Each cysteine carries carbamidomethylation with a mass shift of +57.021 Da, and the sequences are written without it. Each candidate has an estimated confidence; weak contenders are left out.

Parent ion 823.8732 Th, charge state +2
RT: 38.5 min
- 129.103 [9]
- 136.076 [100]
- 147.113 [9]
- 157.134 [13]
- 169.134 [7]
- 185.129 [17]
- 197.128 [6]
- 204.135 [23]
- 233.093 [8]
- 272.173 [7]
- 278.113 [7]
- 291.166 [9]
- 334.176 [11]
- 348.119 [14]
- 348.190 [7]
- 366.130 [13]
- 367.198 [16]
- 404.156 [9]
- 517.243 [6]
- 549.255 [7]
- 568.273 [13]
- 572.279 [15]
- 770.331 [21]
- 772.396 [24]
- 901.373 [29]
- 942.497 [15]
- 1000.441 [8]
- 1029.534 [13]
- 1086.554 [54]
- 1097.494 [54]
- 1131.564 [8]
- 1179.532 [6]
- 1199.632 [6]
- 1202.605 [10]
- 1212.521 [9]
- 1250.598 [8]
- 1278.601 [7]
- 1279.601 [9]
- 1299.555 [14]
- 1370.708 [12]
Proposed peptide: LAYSDPVMSDNYSGK, probability 99%
Modified residues: none
Chemical formula: C71H107N17O26S
Calculated monoisotopic mass: 1645.7294 Da
Error: +1.5 ppm
Intensity explained: 61%
Backbone bonds with an ion: 11 of 14
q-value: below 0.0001
Precursor neutral mass: 1645.732 Da
Order not fixed by the main ion series: L1-A2, S9-D10, N11-Y12
Fragment ions: 129.103 [y1-H2O], 136.076 [immonium Y], 147.113 [y1], 157.134 [a2], 169.134 [int. PV-CO], 185.129 [b2], 197.128 [int. PV], 204.135 [y2], 278.113 [int. NY], 291.166 [y3], 348.119 [int. YSD-H2O], 348.190 [b3], 366.130 [int. YSD], 549.255 [y10^2], 568.273 [y5], 770.331 [y7], 901.373 [y8], 1000.441 [y9], 1097.494 [y10], 1212.521 [y11], 1299.555 [y12]

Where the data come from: The runs appear to be proteomic (1 µg total) injections of what may be sand samples, possibly extracted with acetic acid. They fall into two groups (e1 and e2) with three runs each. Enzyme: trypsin. Spectra were acquired by HCD fragmentation.